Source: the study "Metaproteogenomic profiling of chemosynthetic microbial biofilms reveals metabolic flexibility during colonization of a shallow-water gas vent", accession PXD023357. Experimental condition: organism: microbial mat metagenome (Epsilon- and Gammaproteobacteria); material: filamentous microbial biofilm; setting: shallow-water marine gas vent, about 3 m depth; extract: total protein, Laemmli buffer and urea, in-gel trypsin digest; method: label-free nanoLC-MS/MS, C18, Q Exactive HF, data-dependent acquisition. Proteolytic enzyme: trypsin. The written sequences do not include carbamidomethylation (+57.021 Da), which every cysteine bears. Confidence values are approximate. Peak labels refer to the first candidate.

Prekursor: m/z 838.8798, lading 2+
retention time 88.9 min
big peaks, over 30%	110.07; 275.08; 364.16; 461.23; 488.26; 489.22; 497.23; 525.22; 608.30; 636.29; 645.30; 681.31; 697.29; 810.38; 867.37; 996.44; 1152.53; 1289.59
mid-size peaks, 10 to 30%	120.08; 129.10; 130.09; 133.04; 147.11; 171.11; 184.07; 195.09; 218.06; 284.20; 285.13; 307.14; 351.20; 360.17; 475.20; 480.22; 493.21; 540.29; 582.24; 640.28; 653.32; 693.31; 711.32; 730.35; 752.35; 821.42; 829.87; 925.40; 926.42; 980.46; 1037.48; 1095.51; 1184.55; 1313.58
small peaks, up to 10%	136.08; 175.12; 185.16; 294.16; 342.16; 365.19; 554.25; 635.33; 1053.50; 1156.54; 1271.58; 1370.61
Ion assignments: 110.07 is Imm-H | 120.08 is Imm-F | 129.10 is y1-H2O | 130.09 is y1-NH3 | 133.04 is Imm-C(cam) | 147.11 is y1 | 218.06 is b2 | 275.08 is b3 | 294.16 is int(GVH) | 307.14 is y2 | 364.16 is y3 | 475.20 is y4-H2O | 493.21 is y4 | 640.28 is y5 | 653.32 is a7 | 681.31 is b7 | 697.29 is y6 | 730.35 is y14++ | 752.35 is b8 | 810.38 is y7 | 829.87 is p-H2O++ | 867.37 is b9 | 925.40 is y8 | 980.46 is b10 | 996.44 is y9 | 1037.48 is b11 | 1184.55 is b12 | 1313.58 is b13 | 1370.61 is b14
Putative peptide: GCGVHGIADIGFEGCK (very high)
Mods: only the fixed ones
Elemental formula: C70H109N21O23S2
Monoisotopic mass: 1675.7447 Da
Share of listed intensity explained: 43%